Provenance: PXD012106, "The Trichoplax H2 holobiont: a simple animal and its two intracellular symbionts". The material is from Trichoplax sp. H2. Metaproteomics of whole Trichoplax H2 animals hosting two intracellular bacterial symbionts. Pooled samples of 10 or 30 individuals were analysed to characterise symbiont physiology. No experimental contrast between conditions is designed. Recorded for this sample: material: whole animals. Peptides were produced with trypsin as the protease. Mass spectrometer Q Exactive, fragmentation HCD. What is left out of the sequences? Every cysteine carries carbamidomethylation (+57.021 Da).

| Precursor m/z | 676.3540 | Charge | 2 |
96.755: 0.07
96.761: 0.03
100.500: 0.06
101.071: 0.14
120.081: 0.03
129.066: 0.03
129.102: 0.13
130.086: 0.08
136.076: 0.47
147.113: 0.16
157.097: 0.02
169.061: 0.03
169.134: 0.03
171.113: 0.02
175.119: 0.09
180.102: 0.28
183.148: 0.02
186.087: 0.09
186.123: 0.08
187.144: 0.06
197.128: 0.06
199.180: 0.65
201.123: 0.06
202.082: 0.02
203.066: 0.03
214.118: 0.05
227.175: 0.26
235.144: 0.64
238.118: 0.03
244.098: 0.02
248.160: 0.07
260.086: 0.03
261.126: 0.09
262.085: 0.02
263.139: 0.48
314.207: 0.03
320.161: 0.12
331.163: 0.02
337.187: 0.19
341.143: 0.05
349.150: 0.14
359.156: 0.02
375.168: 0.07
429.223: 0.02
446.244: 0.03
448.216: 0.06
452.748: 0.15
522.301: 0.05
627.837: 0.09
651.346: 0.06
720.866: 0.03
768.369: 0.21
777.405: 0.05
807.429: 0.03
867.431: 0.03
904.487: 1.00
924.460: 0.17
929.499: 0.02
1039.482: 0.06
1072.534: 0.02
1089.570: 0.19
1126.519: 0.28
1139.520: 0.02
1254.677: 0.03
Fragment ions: y1 175.119, y4 522.301, y5 651.346, y7 807.429, y8 904.487, y8++ 452.748, y10 1089.570, b2 263.139, b3 320.161, b4 448.216, y10-NH3 1072.534, a2 235.144, GV-CO internal 129.102, GV internal 157.097, GQ internal 186.087, TV internal 201.123, YGQ internal 349.150, imm Q 101.071, imm F 120.081, imm Y 136.076
Possible sequences:
  VYGQPGVEFTVR	confident
Chemical formula: C62H94N16O18
Theoretical neutral mass: 1350.6932 Da
Source protein: Lethal giant larvae homologue 2 domain-containing protein (TRIADDRAFT_31093, B3S8G3)
Residues the ladder does not order: V1-Y2, G6-V7, F9-V11
Probable co-eluting peptide: LLSDGVGCQYLK/2 at m/z 676.85, with y1 147.113, b2 227.175, b3 314.207, y6 768.369, y8 924.460, y9 1039.482, y10 1126.519